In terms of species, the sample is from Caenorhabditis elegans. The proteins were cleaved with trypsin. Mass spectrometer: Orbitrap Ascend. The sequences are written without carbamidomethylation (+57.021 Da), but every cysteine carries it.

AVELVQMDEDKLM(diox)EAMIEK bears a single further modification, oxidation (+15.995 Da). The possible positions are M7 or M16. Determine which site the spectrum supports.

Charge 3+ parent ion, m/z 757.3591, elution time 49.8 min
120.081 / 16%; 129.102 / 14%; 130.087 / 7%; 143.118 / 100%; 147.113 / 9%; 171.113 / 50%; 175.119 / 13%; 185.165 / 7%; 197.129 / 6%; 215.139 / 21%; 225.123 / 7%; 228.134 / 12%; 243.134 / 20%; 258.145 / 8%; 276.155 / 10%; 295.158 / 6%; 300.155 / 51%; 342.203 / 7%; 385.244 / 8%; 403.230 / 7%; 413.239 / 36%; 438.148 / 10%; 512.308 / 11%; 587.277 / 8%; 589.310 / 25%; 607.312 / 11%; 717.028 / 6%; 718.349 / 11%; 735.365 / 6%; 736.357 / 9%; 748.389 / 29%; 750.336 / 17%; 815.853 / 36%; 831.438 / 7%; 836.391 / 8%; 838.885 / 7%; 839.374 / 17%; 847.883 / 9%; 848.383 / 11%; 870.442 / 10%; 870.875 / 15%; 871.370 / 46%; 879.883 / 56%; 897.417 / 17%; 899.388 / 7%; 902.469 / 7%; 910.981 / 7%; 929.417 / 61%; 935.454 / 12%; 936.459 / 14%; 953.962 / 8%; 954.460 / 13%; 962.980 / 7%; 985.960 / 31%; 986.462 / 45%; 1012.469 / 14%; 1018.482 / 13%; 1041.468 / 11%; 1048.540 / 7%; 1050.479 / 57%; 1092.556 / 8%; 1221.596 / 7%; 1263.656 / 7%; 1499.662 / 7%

The peptide is AVELVQMDEDKLM(diox)EAM(ox)IEK, with the modification on M16. On the basis of y5 at 607.312, y12^2+ at 750.336 and y8 at 1012.469, the site that fits is M16, not M7.

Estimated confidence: fairly high, 90%
Interpreted peaks: 129.102 [y1-H2O], 130.087 [y1-NH3], 143.118 [a2], 147.113 [y1], 171.113 [b2], 215.139 [internal-EL-CO], 225.123 [internal-EL-H2O], 228.134 [internal-VQ], 243.134 [internal-EL], 258.145 [y2-H2O], 276.155 [y2], 300.155 [b3], 342.203 [internal-VEL], 385.244 [a4], 413.239 [b4], 512.308 [b5], 607.312 [y5], 718.349 [y6-H2O], 736.357 [y6], 750.336 [y12^2+], 815.853 [y13^2+], 847.883 [y14-CH4SO^2+], 848.383 [y14-CH4SO^2+ iso1], 870.875 [y14-H2O^2+], 871.370 [y14-NH3^2+], 879.883 [y14^2+], 897.417 [y15-CH4SO^2+], 899.388 [y7], 929.417 [y15^2+], 953.962 [y16-CH4SO^2+], 954.460 [y16-CH4SO^2+ iso1], 985.960 [y16^2+], 986.462 [y16^2+ iso1], 1012.469 [y8], 1018.482 [y17-CH4SO^2+], 1041.468 [y17-H2O^2+], 1050.479 [y17^2+], 1499.662 [y12]